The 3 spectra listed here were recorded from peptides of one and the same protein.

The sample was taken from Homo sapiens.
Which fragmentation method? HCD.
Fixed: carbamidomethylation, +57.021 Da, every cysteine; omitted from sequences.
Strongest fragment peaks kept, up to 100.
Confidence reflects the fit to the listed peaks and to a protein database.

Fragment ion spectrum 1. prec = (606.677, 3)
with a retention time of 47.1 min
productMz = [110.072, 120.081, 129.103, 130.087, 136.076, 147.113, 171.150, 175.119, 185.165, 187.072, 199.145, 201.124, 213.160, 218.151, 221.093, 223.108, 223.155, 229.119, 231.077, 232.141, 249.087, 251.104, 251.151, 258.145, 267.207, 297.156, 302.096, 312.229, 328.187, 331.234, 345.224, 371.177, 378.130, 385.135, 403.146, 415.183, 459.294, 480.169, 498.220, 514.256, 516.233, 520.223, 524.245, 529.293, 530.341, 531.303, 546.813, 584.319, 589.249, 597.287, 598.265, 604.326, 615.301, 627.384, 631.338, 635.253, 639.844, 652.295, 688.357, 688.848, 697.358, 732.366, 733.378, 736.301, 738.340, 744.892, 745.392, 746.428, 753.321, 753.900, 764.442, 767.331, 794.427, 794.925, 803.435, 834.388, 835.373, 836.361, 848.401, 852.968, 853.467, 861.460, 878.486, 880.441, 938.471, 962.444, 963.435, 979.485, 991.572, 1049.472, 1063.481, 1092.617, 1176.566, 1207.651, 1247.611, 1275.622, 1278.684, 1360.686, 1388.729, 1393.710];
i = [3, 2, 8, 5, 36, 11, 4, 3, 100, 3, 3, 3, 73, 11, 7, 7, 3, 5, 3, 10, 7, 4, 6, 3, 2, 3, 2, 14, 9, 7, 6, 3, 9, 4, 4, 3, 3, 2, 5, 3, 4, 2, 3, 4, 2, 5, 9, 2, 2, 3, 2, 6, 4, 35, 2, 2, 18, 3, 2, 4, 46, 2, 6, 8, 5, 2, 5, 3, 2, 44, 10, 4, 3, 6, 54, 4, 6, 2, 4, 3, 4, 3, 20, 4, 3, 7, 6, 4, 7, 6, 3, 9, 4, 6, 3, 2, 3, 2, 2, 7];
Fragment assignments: [(110.07, "H immonium"), (129.10, "y(1)-H2O"), (130.09, "y(1)-NH3"), (147.11, "y(1)"), (171.15, "int VV-CO"), (185.17, "a(2)"), (187.07, "int DA"), (199.15, "int VV"), (201.12, "y(2)-NH3"), (213.16, "b(2)"), (218.15, "y(2)"), (229.12, "int LD"), (297.16, "int PAQ"), (302.10, "int DAD"), (312.23, "b(3)"), (328.19, "int VLD"), (331.23, "y(3)"), (403.15, "int DADT"), (415.18, "int LDAD"), (459.29, "y(4)"), (546.81, "y(10)(2+)"), (604.33, "y(11)(2+)"), (627.38, "y(6)"), (631.34, "y(12)-NH3(2+)"), (639.84, "y(12)(2+)"), (688.36, "y(13)-H2O(2+)"), (688.85, "y(13)-NH3(2+)"), (697.36, "y(13)(2+)"), (744.89, "y(14)-H2O(2+)"), (745.39, "y(14)-NH3(2+)"), (753.90, "y(14)(2+)"), (764.44, "y(7)"), (794.43, "y(15)-H2O(2+)"), (794.93, "y(15)-NH3(2+)"), (803.44, "y(15)(2+)"), (852.97, "y(16)(2+)"), (853.47, "y(16)(2+) 13C"), (861.46, "y(8)-NH3"), (878.49, "y(8)"), (991.57, "y(9)"), (1092.62, "y(10)"), (1207.65, "y(11)"), (1278.68, "y(12)"), (1393.71, "y(13)")]
Potential peptides:
* LVVLDADTINHPAQLAK: 99%

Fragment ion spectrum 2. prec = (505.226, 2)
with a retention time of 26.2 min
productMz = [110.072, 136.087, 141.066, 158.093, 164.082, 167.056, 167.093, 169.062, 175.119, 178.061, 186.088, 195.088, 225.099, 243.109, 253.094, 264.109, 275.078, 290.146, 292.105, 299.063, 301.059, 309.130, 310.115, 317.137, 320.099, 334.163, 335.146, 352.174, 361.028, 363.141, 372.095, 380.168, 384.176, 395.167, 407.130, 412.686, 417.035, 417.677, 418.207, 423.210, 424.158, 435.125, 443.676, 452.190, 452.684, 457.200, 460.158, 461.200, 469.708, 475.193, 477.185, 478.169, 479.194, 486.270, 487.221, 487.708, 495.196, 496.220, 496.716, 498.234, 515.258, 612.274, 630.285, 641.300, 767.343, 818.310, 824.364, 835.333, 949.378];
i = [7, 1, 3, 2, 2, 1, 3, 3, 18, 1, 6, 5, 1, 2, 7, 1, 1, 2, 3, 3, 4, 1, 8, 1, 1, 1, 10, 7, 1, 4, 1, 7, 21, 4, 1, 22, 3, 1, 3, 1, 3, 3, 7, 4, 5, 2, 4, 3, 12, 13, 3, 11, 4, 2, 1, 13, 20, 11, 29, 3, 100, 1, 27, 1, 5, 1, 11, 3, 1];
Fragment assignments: [(110.07, "H immonium"), (158.09, "a(2)"), (167.09, "int GH-CO"), (169.06, "b(2)-NH3"), (175.12, "y(1)"), (186.09, "b(2)"), (195.09, "int GH"), (225.10, "b(3)-H2O"), (243.11, "b(3)"), (253.09, "int HD"), (290.15, "y(2)"), (309.13, "int NGH"), (310.12, "int GHD"), (352.17, "a(4)"), (363.14, "b(4)-NH3"), (380.17, "b(4)"), (384.18, "y(6)(2+)"), (412.69, "y(7)(2+)"), (418.21, "y(3)"), (424.16, "int NGHD"), (461.20, "y(8)-NH3(2+)"), (469.71, "y(8)(2+)"), (477.19, "b(5)-H2O"), (478.17, "b(5)-NH3"), (495.20, "b(5)"), (496.22, "p-H2O(2+)"), (496.72, "p-NH3(2+)"), (498.23, "y(4)-NH3"), (515.26, "y(4)"), (612.27, "y(5)-H2O"), (630.29, "y(5)"), (767.34, "y(6)"), (818.31, "b(8)-NH3"), (824.36, "y(7)"), (835.33, "b(8)")]
Potential peptides:
* ANGHDPQDR: 99%

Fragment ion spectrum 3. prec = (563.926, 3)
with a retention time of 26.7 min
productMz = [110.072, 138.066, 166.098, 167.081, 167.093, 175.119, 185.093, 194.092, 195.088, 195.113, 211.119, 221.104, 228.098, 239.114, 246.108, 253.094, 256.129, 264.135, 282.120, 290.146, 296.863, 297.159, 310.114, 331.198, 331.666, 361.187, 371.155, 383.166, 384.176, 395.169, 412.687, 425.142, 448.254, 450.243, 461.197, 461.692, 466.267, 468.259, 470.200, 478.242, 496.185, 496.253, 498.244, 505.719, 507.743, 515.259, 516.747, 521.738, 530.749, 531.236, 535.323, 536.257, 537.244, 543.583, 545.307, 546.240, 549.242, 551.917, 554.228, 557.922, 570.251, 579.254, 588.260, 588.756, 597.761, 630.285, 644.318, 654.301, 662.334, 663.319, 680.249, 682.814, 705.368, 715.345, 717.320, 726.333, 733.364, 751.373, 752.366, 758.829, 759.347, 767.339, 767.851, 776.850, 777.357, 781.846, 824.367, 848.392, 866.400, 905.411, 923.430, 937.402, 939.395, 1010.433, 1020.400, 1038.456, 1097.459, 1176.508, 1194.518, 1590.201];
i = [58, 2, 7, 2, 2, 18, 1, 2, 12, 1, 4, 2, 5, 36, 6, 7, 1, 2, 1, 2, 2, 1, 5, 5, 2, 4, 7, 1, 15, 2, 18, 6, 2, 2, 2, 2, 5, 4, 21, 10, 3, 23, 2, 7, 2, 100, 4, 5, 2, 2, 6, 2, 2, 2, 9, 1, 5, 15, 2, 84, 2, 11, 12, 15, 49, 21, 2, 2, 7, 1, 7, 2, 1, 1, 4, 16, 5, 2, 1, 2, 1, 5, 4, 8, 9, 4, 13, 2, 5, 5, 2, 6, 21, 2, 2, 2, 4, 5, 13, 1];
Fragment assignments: [(110.07, "H immonium"), (167.08, "int PS-H2O"), (167.09, "int GH-CO"), (175.12, "y(1)"), (185.09, "int PS"), (195.09, "int GH"), (211.12, "a(2)"), (221.10, "b(2)-H2O"), (228.10, "int TSG-H2O"), (239.11, "b(2)"), (246.11, "int TSG"), (253.09, "int HD"), (256.13, "int PSA"), (290.15, "y(2)"), (297.16, "b(6)(2+)"), (310.11, "int N[+0.9840]GH"), (331.67, "b(7)-H2O(2+)"), (371.16, "int PSAN[+0.9840]"), (383.17, "b(4)"), (384.18, "y(6)(2+)"), (412.69, "y(7)(2+)"), (425.14, "int N[+0.9840]GHD"), (461.20, "y(8)-H2O(2+)"), (461.69, "y(8)-NH3(2+)"), (468.26, "a(5)"), (470.20, "y(8)(2+)"), (478.24, "b(5)-H2O"), (496.25, "b(5)"), (505.72, "y(9)(2+)"), (515.26, "y(4)"), (521.74, "b(11)-H2O(2+)"), (530.75, "b(11)(2+)"), (549.24, "y(10)(2+)"), (557.92, "p-H2O(3+)"), (579.25, "b(12)-H2O(2+)"), (588.26, "b(12)(2+)"), (588.76, "y(11)-H2O(2+)"), (597.76, "y(11)(2+)"), (630.29, "y(5)"), (654.30, "y(12)(2+)"), (662.33, "b(7)-H2O"), (682.81, "y(13)(2+)"), (717.32, "y(14)-H2O(2+)"), (726.33, "y(14)(2+)"), (733.36, "b(8)-H2O"), (751.37, "b(8)"), (767.34, "y(6)"), (767.85, "y(15)-H2O(2+)"), (776.85, "y(15)(2+)"), (777.36, "y(15)(2+) 13C"), (824.37, "y(7)"), (848.39, "b(9)-H2O"), (866.40, "b(9)"), (905.41, "b(10)-H2O"), (923.43, "b(10)"), (939.40, "y(8)"), (1010.43, "y(9)"), (1097.46, "y(10)"), (1176.51, "y(11)-H2O"), (1194.52, "y(11)")]
Potential peptides:
* HTSGLPSAN[+0.9840]GHDPQDR: 99%

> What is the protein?
Voltage-dependent L-type calcium channel subunit beta-3 (CACNB3, P54284).

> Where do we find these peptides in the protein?
LVVLDADTINHPAQLAK (266-282), HTSGLPSANGHDPQDR (443-458), ANGHDPQDR (450-458).

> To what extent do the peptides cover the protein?
Coverage 7% (33/484 residues).